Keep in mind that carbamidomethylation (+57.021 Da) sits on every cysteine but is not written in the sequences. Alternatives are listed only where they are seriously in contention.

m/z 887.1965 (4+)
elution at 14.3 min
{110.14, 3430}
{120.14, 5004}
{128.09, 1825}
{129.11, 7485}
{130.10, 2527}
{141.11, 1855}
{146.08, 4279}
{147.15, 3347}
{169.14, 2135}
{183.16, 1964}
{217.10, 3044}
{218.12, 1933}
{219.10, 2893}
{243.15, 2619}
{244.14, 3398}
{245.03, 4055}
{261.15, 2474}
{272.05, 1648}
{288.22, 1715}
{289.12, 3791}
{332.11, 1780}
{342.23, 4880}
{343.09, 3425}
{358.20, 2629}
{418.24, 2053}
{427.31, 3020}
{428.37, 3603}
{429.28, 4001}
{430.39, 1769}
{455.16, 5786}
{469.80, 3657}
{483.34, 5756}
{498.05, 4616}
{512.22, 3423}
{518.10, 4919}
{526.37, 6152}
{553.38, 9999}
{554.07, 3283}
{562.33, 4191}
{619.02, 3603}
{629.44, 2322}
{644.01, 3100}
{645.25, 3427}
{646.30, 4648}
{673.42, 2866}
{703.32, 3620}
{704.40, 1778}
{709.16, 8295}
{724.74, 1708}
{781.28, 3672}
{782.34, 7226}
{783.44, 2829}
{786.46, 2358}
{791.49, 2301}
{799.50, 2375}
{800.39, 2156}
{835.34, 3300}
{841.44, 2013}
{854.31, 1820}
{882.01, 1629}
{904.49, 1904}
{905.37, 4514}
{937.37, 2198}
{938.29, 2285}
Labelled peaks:
  518.10 y5
  646.30 y6
  937.37 y9
  835.34 y16²⁺
  289.12 b2
  799.50 b6
  129.11 y1-H2O
  272.05 b2-NH3
  261.15 a2
  358.20 a3
  110.14 imm H
  120.14 imm F
Possible sequences:
* QCPLYHPSSALPAPPFIAFITDQGPGHQSNVAK, 90%
PTMs: only the fixed ones
Chemical formula: C161H241N43O46S
Theoretical neutral mass: 3544.7562 Da
Precursor mass error: +0.2 ppm
Backbone bonds with an ion: 6 of 32
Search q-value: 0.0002
Measured neutral mass: 3544.757 Da

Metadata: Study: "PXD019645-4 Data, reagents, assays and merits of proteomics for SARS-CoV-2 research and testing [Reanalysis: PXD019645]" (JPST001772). Cleavage enzyme: trypsin. Instrument: Orbitrap Fusion Lumos. Fragment m/z values are accurate only to about 0.5.